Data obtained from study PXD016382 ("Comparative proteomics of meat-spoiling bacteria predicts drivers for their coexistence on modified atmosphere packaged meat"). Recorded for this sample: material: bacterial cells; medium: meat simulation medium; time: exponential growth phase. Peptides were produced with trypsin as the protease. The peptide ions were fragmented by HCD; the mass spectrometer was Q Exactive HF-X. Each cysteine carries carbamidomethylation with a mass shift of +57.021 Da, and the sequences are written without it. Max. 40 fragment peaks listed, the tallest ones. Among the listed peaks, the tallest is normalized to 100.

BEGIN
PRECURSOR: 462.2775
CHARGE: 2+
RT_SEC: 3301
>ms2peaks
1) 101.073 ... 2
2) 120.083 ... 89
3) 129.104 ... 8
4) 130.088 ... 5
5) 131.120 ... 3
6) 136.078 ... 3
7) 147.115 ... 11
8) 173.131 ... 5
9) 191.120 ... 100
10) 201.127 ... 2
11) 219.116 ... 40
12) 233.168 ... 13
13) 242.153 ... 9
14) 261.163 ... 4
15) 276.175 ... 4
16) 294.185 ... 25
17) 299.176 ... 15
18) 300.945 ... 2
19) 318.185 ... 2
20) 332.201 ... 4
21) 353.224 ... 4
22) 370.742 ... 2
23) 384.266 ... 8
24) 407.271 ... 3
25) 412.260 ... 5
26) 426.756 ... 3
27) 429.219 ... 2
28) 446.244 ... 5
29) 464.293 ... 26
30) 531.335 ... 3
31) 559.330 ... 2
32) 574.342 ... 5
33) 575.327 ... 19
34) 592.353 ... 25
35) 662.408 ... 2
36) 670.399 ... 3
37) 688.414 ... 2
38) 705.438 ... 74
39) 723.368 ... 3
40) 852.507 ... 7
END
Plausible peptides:
* AFLQGIFK (confident)
PTMs: none; Theoretical neutral mass: 922.5276 Da; Matched intensity: 92%; Bonds covered: 7 of 7; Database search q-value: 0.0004; Precursor neutral mass: 922.540 Da
Explained peaks:
- 147.115: y1
- 294.185: y2
- 407.271: y3
- 464.293: y4
- 592.353: y5
- 705.438: y6
- 353.224: y6^2
- 852.507: y7
- 426.756: y7^2
- 219.116: b2
- 332.201: b3
- 129.104: y1-H2O
- 130.088: y1-NH3
- 276.175: y2-H2O
- 575.327: y5-NH3
- 688.414: y6-NH3
- 191.120: a2
- 233.168: int FL-CO
- 242.153: int LQ
- 261.163: int FL
- 299.176: int LQG
- 318.185: int GIF
- 412.260: int LQGI
- 446.244: int FLQG
- 101.073: Imm-Q
- 120.083: Imm-F